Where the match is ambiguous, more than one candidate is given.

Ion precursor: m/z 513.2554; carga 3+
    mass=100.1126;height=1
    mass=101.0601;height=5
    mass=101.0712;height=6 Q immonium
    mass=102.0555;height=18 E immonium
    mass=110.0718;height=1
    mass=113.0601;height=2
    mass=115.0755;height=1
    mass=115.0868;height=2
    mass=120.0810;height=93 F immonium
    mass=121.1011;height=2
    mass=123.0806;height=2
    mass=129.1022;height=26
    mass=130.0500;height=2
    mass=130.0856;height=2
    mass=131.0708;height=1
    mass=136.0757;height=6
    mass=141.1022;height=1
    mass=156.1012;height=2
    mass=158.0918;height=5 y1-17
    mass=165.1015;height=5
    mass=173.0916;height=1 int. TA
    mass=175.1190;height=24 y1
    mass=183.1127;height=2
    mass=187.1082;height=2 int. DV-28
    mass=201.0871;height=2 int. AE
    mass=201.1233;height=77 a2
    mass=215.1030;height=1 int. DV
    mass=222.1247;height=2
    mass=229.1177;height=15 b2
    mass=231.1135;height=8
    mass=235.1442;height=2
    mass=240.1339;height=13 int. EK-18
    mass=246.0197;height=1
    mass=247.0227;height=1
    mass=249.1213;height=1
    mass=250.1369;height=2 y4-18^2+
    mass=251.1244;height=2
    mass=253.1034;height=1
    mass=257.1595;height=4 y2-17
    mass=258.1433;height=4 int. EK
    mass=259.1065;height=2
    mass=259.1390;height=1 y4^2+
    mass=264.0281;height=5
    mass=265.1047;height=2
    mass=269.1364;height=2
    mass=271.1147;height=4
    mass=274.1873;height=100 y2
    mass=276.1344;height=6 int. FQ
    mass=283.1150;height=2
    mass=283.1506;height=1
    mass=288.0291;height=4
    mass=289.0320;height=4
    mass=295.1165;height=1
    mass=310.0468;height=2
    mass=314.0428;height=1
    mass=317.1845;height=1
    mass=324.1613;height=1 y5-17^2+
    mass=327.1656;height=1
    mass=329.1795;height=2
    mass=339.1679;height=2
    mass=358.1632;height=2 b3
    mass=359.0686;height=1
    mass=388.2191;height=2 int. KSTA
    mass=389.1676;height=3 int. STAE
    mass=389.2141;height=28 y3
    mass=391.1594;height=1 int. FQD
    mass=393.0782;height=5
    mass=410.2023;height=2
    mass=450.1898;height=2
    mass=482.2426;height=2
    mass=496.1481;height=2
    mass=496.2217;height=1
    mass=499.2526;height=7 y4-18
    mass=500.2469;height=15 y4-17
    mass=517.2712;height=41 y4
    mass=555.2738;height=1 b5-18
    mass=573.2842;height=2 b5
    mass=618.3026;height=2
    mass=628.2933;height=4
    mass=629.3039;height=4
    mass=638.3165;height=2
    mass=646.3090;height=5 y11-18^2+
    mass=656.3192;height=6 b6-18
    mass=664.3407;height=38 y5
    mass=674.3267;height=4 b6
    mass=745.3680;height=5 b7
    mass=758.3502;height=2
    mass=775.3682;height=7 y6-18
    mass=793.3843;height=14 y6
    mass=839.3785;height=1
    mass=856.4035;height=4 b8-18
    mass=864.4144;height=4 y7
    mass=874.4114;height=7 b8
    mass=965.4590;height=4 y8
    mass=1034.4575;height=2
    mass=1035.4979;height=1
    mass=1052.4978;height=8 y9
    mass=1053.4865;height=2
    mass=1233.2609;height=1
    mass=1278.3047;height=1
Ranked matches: {"DLEKSTAEFQDVR": "99%"}
Elemental formula: C65H104N18O25
Bonds covered: 11 of 12
Protein match: A-kinase anchor protein 3 (AKAP3, O75969)
Precursor neutral mass: 1536.744 Da

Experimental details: Organism: Homo sapiens. Recorded for this sample: material: ejaculated spermatozoa. The digestion used trypsin. The spectra were recorded with HCD fragmentation.